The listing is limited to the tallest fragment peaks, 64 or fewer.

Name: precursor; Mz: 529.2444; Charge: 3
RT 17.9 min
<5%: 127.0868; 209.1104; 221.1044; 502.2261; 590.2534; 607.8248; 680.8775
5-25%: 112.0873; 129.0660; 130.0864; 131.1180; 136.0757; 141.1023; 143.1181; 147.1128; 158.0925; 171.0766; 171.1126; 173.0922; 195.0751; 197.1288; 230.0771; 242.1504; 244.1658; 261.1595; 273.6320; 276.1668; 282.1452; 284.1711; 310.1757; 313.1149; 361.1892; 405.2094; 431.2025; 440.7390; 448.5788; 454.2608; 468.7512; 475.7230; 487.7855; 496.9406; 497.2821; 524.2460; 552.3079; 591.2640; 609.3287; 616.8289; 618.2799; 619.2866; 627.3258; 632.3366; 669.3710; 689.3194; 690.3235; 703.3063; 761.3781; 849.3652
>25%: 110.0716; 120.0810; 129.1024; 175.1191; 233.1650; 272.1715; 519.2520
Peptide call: KSM[Carbamidomethyl]YEEEINETR
Estimated confidence: 0.25
Runners-up: [Carbamidomethyl]-KSMYEEEINETR 0.10; KSMYEE[Carbamidomethyl]EINETR 0.10; KSMYE[Carbamidomethyl]EEINETR 0.05; another sequence or form 0.50
Measured neutral mass: 1584.711 Da
Annotated peaks (best match):
175.1191	y1+
519.2520	y4+
136.0757	imm(Y)
276.1668	y2+
591.2640	b9++
158.0925	y1-NH3+
632.3366	y5+
405.2094	y3+
112.0873	imm(R-NH3)
761.3781	y6+
502.2261	y4-NH3+

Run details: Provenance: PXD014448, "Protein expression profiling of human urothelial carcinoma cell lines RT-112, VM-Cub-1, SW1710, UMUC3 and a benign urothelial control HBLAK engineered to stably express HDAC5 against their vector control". Sample origin: Homo sapiens. The sample: strain: RT-112; material: cultured cells; genotype: empty vector control; health: urothelial carcinoma; medium: DMEM GlutaMAX with 10% fetal calf serum. The sample was digested using trypsin. Measured on Q Exactive (HCD).